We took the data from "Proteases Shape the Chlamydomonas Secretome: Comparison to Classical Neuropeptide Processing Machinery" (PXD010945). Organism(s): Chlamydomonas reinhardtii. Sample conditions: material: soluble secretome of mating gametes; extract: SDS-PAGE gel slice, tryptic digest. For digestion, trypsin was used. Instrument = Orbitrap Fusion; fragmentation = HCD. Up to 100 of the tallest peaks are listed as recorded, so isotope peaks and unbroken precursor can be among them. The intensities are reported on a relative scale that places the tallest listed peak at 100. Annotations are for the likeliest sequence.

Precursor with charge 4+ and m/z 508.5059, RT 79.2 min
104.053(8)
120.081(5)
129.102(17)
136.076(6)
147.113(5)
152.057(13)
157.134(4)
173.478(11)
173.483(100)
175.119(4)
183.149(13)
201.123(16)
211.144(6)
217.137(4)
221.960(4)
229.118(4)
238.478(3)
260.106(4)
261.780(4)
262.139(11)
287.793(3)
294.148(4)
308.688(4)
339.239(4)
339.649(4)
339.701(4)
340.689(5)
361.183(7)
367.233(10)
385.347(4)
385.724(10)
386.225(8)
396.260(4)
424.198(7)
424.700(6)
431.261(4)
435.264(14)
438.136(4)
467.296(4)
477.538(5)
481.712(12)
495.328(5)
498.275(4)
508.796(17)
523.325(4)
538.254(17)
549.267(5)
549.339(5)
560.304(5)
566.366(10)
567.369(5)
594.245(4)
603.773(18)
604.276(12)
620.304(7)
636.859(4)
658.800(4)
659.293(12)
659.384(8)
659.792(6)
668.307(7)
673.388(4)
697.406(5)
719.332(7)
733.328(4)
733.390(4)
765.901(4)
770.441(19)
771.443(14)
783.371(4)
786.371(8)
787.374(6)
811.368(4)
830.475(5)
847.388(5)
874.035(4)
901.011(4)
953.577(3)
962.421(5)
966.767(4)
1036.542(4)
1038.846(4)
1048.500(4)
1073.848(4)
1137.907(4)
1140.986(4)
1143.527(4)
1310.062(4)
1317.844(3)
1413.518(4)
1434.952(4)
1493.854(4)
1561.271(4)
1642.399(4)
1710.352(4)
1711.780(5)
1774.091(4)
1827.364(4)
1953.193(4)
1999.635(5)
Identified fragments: 104.053 = imm M | 129.102 = y1-H2O | 147.113 = y1 | 262.139 = y2 | 339.239 = KPI internal | 367.233 = PIGV internal | 396.260 = KPIG internal | 424.198 = y7++ | 424.700 = y7++ 13C | 467.296 = b5 | 481.712 = y8++ | 498.275 = PIGVM internal | 538.254 = y9++ | 549.339 = b6-NH3 | 566.366 = b6 | 567.369 = b6 13C | 603.773 = y10++ | 604.276 = y10++ 13C | 658.800 = y11-H2O++ | 659.293 = y11-NH3++ | 659.792 = y11-NH3++ 13C | 697.406 = b7 | 719.332 = y6 | 733.328 = y12++ | 811.368 = y14++ | 847.388 = y7 | 962.421 = y8
Top hit: AKPIGVMQMLDQGERDDK (confident)
Modifications: none
Chemical formula: C84H143N25O29S2
Theoretical neutral mass: 2029.9925 Da
Error: +1.0 ppm
Intensity explained: 29%
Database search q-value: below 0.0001
Taxon: Chlamydomonas reinhardtii
Observed mass: 2029.994 Da
Order not shown by the fragments: A1-I4, G13-D16